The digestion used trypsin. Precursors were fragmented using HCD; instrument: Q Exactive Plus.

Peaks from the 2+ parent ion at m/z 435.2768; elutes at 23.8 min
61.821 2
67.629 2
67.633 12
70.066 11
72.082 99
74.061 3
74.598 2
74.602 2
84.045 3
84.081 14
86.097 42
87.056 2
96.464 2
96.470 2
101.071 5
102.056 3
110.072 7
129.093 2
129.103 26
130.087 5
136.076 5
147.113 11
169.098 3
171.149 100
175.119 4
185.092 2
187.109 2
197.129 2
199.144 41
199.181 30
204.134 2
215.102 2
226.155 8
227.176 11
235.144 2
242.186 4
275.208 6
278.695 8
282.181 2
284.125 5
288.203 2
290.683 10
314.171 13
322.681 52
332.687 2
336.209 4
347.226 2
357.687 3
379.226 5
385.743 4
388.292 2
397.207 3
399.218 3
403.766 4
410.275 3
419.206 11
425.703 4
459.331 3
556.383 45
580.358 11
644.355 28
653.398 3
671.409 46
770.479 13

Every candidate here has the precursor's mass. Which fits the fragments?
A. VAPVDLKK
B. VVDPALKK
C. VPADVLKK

VVDPALKK, option B.

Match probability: 0.99
Interpreted peaks: P immonium 70.07, V immonium 72.08, K-NH3 immonium 84.08, L/I immonium 86.10, y1-H2O+ 129.10, y1-NH3+ 130.09, y1+ 147.11, PA internal 169.10, a2+ 171.15, VD-CO internal 187.11, b2+ 199.14, VD internal 215.10, LK internal 242.19, y2+ 275.21, y5++ 278.70, PAL internal 282.18, DPA internal 284.13, b3+ 314.17, y6++ 336.21, y7++ 385.74, y3+ 388.29, DPAL internal 397.21, PALK internal 410.28, y4+ 459.33, y5+ 556.38, y6-H2O+ 653.40, y6+ 671.41, y7+ 770.48